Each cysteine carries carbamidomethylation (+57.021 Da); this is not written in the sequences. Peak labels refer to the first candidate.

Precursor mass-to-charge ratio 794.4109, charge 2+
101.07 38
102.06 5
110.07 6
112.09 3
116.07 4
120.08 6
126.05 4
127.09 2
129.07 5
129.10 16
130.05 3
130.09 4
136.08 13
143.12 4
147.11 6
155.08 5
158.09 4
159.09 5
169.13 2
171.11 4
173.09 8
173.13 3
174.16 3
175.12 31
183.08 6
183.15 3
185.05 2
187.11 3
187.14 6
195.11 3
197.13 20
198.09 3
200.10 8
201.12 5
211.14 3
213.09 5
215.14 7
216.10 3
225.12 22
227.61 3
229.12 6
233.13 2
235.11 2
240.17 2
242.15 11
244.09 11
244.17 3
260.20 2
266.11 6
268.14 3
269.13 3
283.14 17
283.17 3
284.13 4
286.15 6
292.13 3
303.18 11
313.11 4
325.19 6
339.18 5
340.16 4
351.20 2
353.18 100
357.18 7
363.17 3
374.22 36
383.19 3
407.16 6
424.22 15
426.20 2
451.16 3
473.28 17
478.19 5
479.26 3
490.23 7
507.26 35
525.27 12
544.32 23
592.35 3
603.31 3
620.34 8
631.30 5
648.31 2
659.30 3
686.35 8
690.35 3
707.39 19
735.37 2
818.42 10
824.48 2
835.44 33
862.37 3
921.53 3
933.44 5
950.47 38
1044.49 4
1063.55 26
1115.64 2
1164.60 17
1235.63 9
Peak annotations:
175.12,y1 +R
303.18,y2 +Q
374.22,y3 +A
473.28,y4 +V
544.32,y5 +A
707.39,y6 +Y
835.44,y7 +Q
950.47,y8 +D
1063.55,y9 +L
1164.60,y10 +T
225.12,b2 +(-17.03)-QL
353.18,b3 +Q
424.22,b4 +A
525.27,b5 +T
158.09,y1-NH3
286.15,y2-NH3
690.35,y6-NH3
818.42,y7-NH3
933.44,y8-NH3
507.26,b5-H2O
620.34,b6-H2O
735.37,b7-H2O
197.13,a2
325.19,a3
143.12,int(AV-CO)
155.08,int(AT-H2O)
171.11,int(AV)
173.09,int(AT)
187.14,int(TL-CO)
200.10,int(QA)
201.12,int(LD-CO)
215.14,int(TL)
216.10,int(DQ-CO)
229.12,int(LD)
235.11,int(YA)
242.15,int(LQ)
244.09,int(DQ)
292.13,int(QY)
363.17,int(QYA)
407.16,int(DQY)
478.19,int(DQYA)
101.07,imm. Q
112.09,imm. R-NH3
136.08,imm. Y
Peptide call: (-17.03)-QLQATLDQYAVAQR [very high, 99%]
Monoisotopic mass: 1586.8053 Da
Share of listed intensity explained: 73%
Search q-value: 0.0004
Protein match: Paramyosin, long form (Prm, P35415)
Residues the ladder does not order: Q1-L2

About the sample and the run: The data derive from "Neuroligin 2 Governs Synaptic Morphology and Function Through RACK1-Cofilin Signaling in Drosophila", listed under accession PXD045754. Derived from Drosophila melanogaster. Recorded for this sample: extract: affinity pull-down. Proteolysis: trypsin. Precursors were fragmented using HCD; instrument: Q Exactive.